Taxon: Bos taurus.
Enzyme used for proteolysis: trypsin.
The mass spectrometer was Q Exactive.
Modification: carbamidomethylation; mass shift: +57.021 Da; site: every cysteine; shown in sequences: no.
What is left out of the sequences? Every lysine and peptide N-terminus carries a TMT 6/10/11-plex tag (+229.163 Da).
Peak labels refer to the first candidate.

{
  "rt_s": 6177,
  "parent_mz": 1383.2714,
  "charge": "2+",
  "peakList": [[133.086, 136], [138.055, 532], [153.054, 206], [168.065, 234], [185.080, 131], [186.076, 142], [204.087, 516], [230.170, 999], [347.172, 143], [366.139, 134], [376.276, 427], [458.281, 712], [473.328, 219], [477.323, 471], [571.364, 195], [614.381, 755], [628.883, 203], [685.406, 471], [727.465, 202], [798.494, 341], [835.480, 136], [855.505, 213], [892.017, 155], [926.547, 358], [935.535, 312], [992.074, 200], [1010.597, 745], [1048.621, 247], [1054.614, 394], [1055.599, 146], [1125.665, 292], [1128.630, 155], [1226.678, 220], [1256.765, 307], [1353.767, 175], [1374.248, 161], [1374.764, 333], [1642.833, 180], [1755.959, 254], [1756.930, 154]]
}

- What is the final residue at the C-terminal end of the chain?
  Lysine, written K.

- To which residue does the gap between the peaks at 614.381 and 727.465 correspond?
  It works out to 113.084, which fits leucine or isoleucine (L/I) (residue mass 113.084).

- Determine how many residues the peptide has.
  Residue count: 20.

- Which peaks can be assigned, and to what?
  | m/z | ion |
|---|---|
| 230.170 | whole tag |
| 376.276 | y1 |
| 458.281 | b2 |
| 477.323 | y2 |
| 571.364 | b3 |
| 614.381 | y3 |
| 685.406 | b4 |
| 727.465 | y4 |
| 798.494 | b5 |
| 855.505 | b6 |
| 926.547 | b7 |
| 1010.597 | y6 |
| 1054.614 | b8 |
| 1125.665 | b9 |
| 1226.678 | b10 |
| 1353.767 | y9 |
| 1374.248 | precursor-H2O++ |
| 1374.764 | precursor-NH3++ |
| 1642.833 | b13 |
| 1755.959 | b14 |

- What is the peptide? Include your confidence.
  LDLNLGAQATWTELPWLHTK
ID confidence: secure